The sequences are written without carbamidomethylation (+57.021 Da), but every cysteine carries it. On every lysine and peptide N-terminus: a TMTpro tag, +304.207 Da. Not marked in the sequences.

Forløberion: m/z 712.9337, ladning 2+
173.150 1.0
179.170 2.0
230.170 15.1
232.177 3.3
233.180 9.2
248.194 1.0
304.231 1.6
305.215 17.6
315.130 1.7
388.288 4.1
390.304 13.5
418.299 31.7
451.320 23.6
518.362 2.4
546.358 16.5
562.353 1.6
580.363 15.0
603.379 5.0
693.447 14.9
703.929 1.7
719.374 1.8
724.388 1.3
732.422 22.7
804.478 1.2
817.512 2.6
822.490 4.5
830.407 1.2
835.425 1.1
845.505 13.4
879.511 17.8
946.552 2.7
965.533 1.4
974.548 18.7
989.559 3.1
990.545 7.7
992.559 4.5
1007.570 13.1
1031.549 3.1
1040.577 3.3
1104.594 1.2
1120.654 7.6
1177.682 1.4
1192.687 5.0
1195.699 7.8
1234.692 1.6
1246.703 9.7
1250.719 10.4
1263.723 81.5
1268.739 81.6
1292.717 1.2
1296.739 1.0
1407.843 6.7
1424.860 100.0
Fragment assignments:
  1424.860 precursor+
  418.299 b1+
  451.320 y1+
  732.422 b4+
  974.548 b6+
  879.511 y5+
  305.215 tag ion
  546.358 b2+
  580.363 y2+
  693.447 y3+
  390.304 a1+
  845.505 b5+
  1007.570 y6+
  990.545 y6-NH3+
  603.379 b3+
  822.490 y4+
  989.559 y6-H2O+
  946.552 a6+
  817.512 a5+
  518.362 a2+
  315.130 QGE internal
  703.929 precursor-H2O++
  562.353 y2-H2O+
  804.478 y4-H2O+
Proposed peptide: LQGELEK 0.50 or IQGELEK 0.50
I/L variants: identical fragment masses.

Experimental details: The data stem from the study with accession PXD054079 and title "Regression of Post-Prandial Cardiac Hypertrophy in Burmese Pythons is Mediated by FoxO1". The sample was obtained from Python bivittatus. The study asks how post-prandial cardiac hypertrophy in Burmese pythons regresses during fasting after a meal. Python ventricular tissue from several feeding timepoints (2 pythons per timepoint, 2 preparations per ventricle) was profiled by TMT-based proteomics alongside transcriptomics, and FoxO1 function was tested in cultured cardiomyocytes treated with post-fed python plasma. Sample details: material: heart ventricle tissue; mixed: pooled feeding timepoints (TMT multiplex). Peptides were produced with trypsin as the protease. The instrument was Q Exactive HF-X. Note that fragments of known charge are reported as if singly charged.